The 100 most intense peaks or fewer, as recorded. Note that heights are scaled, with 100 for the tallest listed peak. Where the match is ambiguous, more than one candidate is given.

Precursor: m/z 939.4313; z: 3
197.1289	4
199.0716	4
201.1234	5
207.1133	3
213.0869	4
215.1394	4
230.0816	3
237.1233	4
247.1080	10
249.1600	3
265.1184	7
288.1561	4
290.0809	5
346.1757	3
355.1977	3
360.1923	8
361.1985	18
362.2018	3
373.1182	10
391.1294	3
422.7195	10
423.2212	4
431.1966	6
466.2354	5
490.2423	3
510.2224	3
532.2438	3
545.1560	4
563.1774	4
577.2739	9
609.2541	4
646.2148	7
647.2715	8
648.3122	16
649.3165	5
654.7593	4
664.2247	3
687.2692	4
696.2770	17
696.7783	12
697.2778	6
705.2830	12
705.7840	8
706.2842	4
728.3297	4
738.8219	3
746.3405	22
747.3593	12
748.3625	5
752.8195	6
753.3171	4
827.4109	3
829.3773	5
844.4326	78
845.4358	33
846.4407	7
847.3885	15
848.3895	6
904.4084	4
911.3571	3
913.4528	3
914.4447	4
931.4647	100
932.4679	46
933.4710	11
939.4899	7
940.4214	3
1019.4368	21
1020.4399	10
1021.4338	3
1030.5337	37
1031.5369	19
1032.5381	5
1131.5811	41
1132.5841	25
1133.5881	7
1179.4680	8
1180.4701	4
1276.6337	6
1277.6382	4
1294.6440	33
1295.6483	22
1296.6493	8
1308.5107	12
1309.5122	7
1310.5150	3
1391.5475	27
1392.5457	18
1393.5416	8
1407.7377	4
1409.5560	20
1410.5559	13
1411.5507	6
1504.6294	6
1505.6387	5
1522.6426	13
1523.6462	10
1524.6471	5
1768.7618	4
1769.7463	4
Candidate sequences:
  (+26)-KM(ox)ETDVTGDC(cam)ETLYTVSPVASEWR, good
Mods: an acetaldehyde adduct on the N-terminus, oxidation on M2 and carbamidomethylation on C10
Explained intensity: 91%
Measured neutral mass: 2815.272 Da
Order taken from the database: K1-E3, P18-V19, W23-R24
Peak annotations: 931.4647: y8, 844.4326: y7, 932.4679: y8 isotope, 1131.5811: y10, 1030.5337: y9, 845.4358: y7 isotope, 1294.6440: y11, 1391.5475: b12-H2O, 1132.5841: y10 isotope, 746.3405: b6, 1295.6483: y11 isotope, 1019.4368: b9, 1409.5560: b12, 1031.5369: y9 isotope, 1392.5457: b12-H2O isotope, 361.1985: y2, 696.2770: b12-H2O^2, 648.3122: y5, 847.3885: b7, 1522.6426: b13, 1410.5559: b12 isotope, 1308.5107: b11, 705.2830: b12^2, 696.7783: b12-H2O^2 isotope, 933.4710: y8 2nd isotope, 247.1080: int. YT-H2O, 422.7195: y7^2, 1020.4399: b9 isotope, 1523.6462: b13 isotope, 373.1182: int. C(cam)ET-H2O, 577.2739: y4, 1179.4680: b10, 647.2715: b5, 1393.5416: b12-H2O 2nd isotope, 1296.6493: y11 2nd isotope, 705.7840: b12^2 isotope, 265.1184: int. YT, 1309.5122: b11 isotope, 846.4407: y7 2nd isotope, 1133.5881: y10 2nd isotope, 1504.6294: b13-H2O, 1411.5507: b12 2nd isotope, 848.3895: b7 isotope, 1276.6337: y11-H2O, 752.8195: b13-H2O^2, 697.2778: b12-H2O^2 2nd isotope, 431.1966: b3, 466.2354: y8^2, 1032.5381: y9 2nd isotope, 649.3165: y5 isotope, 290.0809: int. C(cam)E, 1524.6471: b13 2nd isotope, 1505.6387: b13-H2O isotope, 829.3773: b7-H2O, 201.1234: int. VT, 728.3297: b6-H2O, 423.2212: y7^2 isotope, 753.3171: b13-H2O^2 isotope, 197.1289: int. PV, 706.2842: b12^2 2nd isotope, 1277.6382: y11-H2O isotope, 288.1561: int. TVS, 237.1233: int. YT-CO, 1407.7377: y12, 654.7593: b11^2, 1180.4701: b10 isotope, 215.1394: int. TL, 914.4447: y8-NH3, 904.4084: b8, 1310.5150: b11 2nd isotope, 362.2018: y2 isotope, 532.2438: b4, 510.2224: b9^2, 391.1294: int. C(cam)ET, 827.4109: y7-NH3, 913.4528: y8-H2O, 490.2423: y3, 355.1977: int. SPVA

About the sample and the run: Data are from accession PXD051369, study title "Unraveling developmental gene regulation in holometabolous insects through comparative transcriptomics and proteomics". Source organism: Bombyx mori. Proteins were subjected to digestion with trypsin. Peptides were fragmented with HCD and the spectra were recorded on Orbitrap Exploris 480.